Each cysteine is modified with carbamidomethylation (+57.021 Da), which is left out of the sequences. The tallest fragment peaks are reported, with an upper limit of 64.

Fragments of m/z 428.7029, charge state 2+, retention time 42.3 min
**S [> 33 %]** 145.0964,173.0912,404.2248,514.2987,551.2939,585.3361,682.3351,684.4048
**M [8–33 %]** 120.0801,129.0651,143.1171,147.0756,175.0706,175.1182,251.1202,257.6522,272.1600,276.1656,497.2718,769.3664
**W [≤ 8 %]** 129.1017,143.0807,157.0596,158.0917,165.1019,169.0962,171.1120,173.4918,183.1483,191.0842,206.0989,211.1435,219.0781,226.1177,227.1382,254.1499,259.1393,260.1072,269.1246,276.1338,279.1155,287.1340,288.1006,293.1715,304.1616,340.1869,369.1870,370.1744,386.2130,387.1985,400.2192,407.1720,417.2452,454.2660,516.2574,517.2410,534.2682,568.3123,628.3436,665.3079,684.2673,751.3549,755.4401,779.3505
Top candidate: SSMFQTR
ID confidence: 99%
PTMs: none
Formula: C35H57N11O12S
Calculated monoisotopic mass: 855.3909 Da
Share of listed intensity explained: 38%
Source protein: Platelet glycoprotein 4 (Cd36, Q08857)
Protein positions: 167-173
Species: Mus musculus
Observed mass: 855.391 Da
Order taken from the database: none
Assigned peaks:
Imm-F: 120.0801
a2: 147.0756
b2-H2O: 157.0596
y1-NH3: 158.0917
b2: 175.0706
y1: 175.1182
y2-NH3: 259.1393
y2: 276.1656
b3-H2O: 288.1006
y3-H2O: 386.2130
y3-NH3: 387.1985
y3: 404.2248
MFQ internal: 407.1720
y4-NH3: 534.2682
y4: 551.2939
y5-NH3: 665.3079
y5: 682.3351
y6-H2O: 751.3549
y6: 769.3664
Likely co-fragmented peptide: TAVAPIER, charge 2, m/z 428.75; its peaks: b2 173.0912, b3 272.1600, y2 304.1616, y3 417.2452, y4 514.2987, y5 585.3361, y6 684.4048, y7 755.4401

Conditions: The sample was sourced from Mus musculus. Cells lysed in 4% sodium deoxycholate, reduced with DTT, alkylated with iodoacetamide, trypsin digested overnight, SDC removed by TFA precipitation, desalted on Oasis HLB µElution plate; LC-MS/MS on Orbitrap Fusion Lumos. The sample was digested using trypsin. The measurements used Orbitrap Fusion Lumos as the mass spectrometer and HCD for fragmentation.